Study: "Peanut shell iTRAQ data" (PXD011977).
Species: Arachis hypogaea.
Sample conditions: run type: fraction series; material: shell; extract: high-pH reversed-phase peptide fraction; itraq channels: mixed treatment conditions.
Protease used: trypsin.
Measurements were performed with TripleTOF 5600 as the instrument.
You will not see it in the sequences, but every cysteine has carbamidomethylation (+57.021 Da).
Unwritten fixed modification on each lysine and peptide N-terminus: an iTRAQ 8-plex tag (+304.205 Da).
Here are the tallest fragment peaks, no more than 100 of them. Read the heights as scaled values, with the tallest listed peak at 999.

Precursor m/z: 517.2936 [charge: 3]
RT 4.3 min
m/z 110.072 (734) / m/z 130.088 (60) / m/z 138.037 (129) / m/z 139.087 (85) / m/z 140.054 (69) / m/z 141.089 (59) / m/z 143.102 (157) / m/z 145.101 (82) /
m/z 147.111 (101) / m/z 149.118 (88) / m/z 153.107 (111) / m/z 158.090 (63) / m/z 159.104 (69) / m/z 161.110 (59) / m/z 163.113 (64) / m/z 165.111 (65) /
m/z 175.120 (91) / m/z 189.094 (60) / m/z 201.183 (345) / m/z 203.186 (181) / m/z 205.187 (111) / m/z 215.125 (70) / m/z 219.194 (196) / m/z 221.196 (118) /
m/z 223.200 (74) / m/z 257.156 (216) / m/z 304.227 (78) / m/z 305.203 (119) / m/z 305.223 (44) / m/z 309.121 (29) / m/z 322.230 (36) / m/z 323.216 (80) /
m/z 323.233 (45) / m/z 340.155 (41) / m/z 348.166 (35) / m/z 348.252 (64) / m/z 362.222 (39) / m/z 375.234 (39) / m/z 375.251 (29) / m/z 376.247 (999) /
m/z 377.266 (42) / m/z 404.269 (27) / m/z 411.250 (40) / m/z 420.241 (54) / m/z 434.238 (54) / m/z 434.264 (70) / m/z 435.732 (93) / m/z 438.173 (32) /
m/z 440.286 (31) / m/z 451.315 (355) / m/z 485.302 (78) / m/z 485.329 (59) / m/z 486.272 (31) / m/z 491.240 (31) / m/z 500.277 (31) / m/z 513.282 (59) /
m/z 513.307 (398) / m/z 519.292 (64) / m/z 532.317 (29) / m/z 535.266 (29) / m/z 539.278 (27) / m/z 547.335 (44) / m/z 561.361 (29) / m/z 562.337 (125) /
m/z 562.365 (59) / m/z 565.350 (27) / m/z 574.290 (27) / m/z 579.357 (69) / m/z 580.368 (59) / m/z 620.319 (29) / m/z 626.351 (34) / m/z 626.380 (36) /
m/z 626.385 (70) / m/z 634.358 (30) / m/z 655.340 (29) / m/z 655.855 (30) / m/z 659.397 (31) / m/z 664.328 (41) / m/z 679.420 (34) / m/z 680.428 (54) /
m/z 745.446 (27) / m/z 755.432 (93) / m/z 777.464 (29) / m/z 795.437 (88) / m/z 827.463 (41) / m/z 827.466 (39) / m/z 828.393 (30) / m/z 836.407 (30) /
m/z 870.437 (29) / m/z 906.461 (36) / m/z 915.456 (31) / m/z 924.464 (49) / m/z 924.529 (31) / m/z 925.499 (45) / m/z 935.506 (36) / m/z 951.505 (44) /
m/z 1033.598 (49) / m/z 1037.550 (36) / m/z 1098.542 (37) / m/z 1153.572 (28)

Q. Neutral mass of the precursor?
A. From (m/z − 1.00728) × 3 we get 1548.859 Da.

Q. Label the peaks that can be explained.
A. 451.315 y1; 680.428 y3; 795.437 y4; 519.292 y6^2+; 376.247 b1; 513.307 b2; 257.156 b2^2+; 626.385 b3; 755.432 b4; 435.732 b5^2+; 561.361 y2-18; 562.337 y2-17; 906.461 y5-18; 348.252 a1; 485.302 a2; 110.072 immonium H

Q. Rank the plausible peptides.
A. AHIEDTQK, 99%